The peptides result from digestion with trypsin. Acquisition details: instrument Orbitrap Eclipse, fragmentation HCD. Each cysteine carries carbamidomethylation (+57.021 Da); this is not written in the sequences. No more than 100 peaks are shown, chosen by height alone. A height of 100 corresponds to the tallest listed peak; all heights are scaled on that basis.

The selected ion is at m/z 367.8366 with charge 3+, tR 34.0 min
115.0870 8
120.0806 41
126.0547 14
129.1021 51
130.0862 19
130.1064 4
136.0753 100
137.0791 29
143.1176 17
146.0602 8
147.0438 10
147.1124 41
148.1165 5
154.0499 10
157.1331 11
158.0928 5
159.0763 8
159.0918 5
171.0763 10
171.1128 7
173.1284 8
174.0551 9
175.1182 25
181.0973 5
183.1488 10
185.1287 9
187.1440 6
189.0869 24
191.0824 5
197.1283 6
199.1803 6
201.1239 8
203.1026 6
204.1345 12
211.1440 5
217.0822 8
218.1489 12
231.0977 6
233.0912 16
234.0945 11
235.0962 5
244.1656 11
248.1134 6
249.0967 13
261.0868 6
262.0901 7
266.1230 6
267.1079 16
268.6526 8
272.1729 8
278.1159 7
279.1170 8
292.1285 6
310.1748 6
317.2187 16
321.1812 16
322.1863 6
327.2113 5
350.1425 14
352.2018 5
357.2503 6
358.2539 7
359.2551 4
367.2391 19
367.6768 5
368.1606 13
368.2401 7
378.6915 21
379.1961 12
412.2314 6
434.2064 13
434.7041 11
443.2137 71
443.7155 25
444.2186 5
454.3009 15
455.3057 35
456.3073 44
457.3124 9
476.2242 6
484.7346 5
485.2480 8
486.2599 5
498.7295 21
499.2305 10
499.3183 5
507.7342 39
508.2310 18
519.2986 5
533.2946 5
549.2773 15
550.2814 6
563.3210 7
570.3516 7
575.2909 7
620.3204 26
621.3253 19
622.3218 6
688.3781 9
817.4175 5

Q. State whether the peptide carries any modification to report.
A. Nope.

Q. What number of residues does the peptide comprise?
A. Its length is 8 residues.

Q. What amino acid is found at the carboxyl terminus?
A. The residue is arginine (R).

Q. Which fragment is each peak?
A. 136.0753 (imm. Y) | 443.2137 (y6++) | 120.0806 (imm. F) | 507.7342 (y7++) | 137.0791 (imm. Y isotope) | 443.7155 (y6++ isotope) | 175.1182 (y1+) | 189.0869 (a2+) | 498.7295 (y7-H2O++) | 378.6915 (y5++) | 508.2310 (y7++ isotope) | 321.1812 (y4++) | 434.2064 (y6-H2O++) | 379.1961 (y5++ isotope) | 434.7041 (y6-H2O++ isotope) | 499.2305 (y7-H2O++ isotope) | 217.0822 (b2+) | 485.2480 (y3+) | 444.2186 (y6++ 2nd isotope) | 158.0928 (y1-NH3+)

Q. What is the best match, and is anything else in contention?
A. SEEDRYFR [0.99]
Probably mixed in: LATELYHQK/3 at m/z 368.20, with 147.1124 (y1+) | 185.1287 (b2+) | 412.2314 (y3+) | 575.2909 (y4+) | 688.3781 (y5+) | 817.4175 (y6+)